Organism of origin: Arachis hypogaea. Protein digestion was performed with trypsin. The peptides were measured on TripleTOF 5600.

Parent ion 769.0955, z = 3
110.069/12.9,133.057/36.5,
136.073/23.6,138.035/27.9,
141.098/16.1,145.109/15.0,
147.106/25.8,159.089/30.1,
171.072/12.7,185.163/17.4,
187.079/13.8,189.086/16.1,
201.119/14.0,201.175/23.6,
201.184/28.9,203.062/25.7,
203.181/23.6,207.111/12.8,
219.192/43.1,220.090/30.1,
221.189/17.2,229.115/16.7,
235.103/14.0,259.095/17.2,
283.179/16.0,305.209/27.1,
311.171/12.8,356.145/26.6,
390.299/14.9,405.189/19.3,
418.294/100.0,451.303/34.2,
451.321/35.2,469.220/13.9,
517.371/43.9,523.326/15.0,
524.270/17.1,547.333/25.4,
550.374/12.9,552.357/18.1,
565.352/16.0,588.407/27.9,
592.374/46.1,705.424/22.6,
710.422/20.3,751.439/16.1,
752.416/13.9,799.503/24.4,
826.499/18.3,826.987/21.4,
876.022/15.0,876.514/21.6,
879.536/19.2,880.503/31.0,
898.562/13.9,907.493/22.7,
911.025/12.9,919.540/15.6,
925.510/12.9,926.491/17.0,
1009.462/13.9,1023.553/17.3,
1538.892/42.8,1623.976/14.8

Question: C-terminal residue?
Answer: That is asparagine (N).

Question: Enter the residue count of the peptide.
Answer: 14 residues in total.

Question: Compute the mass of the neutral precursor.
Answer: 2304.265 Da [(m/z − 1.00728) × 3].

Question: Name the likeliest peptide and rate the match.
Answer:
#1 [+304.2054]-LWFK[+304.2054]PEELVSFTSN [99%]

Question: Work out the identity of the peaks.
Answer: 418.294: b1+, 592.374: b4++, 1538.892: b7+, 159.089: imm W, 220.090: y2+, 356.145: internal-PEE, 705.424: b6++, 826.499: b8++, 751.439: b3+, 919.540: b10++, 876.022: b9++, 390.299: a1+, 911.025: b10-NH3++

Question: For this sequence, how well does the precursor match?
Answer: The calculated m/z equals 769.0945; accordingly, the error equals +1.4 ppm.

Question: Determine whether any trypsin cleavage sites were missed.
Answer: No missed sites.

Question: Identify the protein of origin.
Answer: Nucleoside diphosphate kinase (Ahy_B03g064435, A0A444ZZK7), residues 217 to 230; it is shared, with other genes numbering 2.

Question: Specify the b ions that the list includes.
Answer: b1, b3, b4, b6, b7, b8, b9 and b10.